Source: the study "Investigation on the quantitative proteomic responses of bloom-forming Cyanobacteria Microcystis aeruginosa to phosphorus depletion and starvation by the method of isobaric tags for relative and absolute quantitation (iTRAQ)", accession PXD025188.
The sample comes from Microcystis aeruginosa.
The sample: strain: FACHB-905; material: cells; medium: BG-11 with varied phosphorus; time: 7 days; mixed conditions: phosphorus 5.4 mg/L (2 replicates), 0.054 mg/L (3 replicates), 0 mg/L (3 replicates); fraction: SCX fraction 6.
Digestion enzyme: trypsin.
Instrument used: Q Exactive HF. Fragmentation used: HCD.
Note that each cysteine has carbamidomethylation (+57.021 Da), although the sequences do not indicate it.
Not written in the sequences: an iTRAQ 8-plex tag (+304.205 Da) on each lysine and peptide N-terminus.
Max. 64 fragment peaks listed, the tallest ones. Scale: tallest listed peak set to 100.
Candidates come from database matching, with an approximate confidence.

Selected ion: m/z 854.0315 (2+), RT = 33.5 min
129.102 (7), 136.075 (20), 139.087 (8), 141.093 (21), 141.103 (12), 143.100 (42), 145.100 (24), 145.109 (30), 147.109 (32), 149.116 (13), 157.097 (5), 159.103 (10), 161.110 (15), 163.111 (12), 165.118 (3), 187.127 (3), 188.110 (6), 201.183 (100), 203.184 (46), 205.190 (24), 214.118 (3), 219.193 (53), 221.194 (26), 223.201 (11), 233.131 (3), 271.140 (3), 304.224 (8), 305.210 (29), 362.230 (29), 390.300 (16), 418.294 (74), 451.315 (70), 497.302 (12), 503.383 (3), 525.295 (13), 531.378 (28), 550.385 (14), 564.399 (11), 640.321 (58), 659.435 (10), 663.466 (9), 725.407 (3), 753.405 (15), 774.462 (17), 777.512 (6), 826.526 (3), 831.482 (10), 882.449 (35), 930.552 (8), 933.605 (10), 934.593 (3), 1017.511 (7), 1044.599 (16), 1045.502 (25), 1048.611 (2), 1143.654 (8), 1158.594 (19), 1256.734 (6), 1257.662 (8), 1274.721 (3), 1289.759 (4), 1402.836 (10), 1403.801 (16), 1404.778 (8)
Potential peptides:
- LIQDGVNVLK, almost certain, 99%
Monoisotopic mass: 1706.0552 Da | Precursor mass error: -3.9 ppm | Matched intensity: 29% | Bond coverage: 9 of 9 | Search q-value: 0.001 | Organism: Microcystis aeruginosa | Stretches of unproven order: none
Matched peaks: 451.315 y1 | 564.399 y2 | 663.466 y3 | 777.512 y4 | 933.605 y6 | 1289.759 y9 | 418.294 b1 | 531.378 b2 | 659.435 b3 | 774.462 b4 | 831.482 b5 | 930.552 b6 | 1044.599 b7 | 1143.654 b8 | 1256.734 b9 | 390.300 a1 | 503.383 a2 | 271.140 int. GVN | 305.210 tag ion